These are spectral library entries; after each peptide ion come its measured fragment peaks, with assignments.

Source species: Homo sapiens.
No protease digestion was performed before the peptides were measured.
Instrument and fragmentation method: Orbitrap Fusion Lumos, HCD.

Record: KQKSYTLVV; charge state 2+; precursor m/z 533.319
(110.071, 3)
(118.086, 11) <y1>
(120.081, 5)
(129.102, 40)
(130.086, 3)
(136.076, 15) <imm Y>
(147.113, 4)
(165.054, 2)
(173.128, 3)
(182.081, 5)
(185.165, 12) <internal LV-CO>
(187.144, 14) <internal TL-CO>
(201.123, 3)
(213.160, 9) <internal LV>
(215.139, 12) <internal TL>
(217.155, 45) <y2>
(223.107, 8) <internal SY-CO>
(239.150, 6) <b2-H2O>
(240.134, 8) <b2-NH3>
(251.102, 6) <internal SY>
(257.161, 4) <b2>
(265.118, 4) <internal YT>
(317.218, 3)
(350.171, 3)
(352.150, 3) <internal SYT>
(353.715, 3)
(359.698, 5) <b6-H2O++>
(360.194, 3) <b6-NH3++>
(368.703, 3) <b6++>
(385.254, 5) <b3>
(389.235, 3)
(393.728, 7)
(395.726, 6)
(398.721, 3)
(401.745, 2)
(402.242, 11)
(402.735, 11)
(404.240, 6)
(407.235, 3)
(407.726, 10)
(409.231, 11)
(411.247, 55)
(416.239, 25) <b7-H2O++>
(418.237, 12)
(425.245, 39) <b7++>
(438.272, 5)
(443.264, 9)
(447.223, 3)
(451.776, 12)
(452.269, 24)
(453.264, 5)
(457.261, 3)
(460.781, 100)
(465.233, 3) <internal SYTL>
(465.774, 14) <b8-H2O++>
(466.768, 3)
(468.256, 3)
(472.289, 3) <b4>
(474.779, 33) <b8++>
(483.786, 3)
(501.798, 3)
(524.293, 3)
(525.291, 4)
(571.358, 3)
(575.318, 5)
(585.372, 3)
(593.330, 10)
(607.356, 5) <a5>
(635.351, 15) <b5>
(688.405, 4)
(692.398, 8)
(701.365, 3)
(703.375, 4)
(704.362, 4)
(706.425, 3)
(715.396, 5)
(716.409, 4)
(718.389, 7) <b6-H2O>
(721.386, 4)
(730.445, 2)
(734.423, 7)
(736.398, 22) <b6>
(748.383, 3)
(791.444, 2)
(800.433, 3)
(802.444, 3)
(803.435, 3)
(809.478, 4) <y7>
(814.447, 4)
(817.454, 9)
(820.455, 4)
(821.487, 4) <a7>
(823.419, 16)
(831.473, 16) <b7-H2O>
(832.462, 14) <b7-NH3>
(835.467, 22)
(849.482, 99) <b7>
(930.535, 3) <b8-H2O>
(936.505, 10)
(948.551, 23) <b8>
Probability correct: 0.99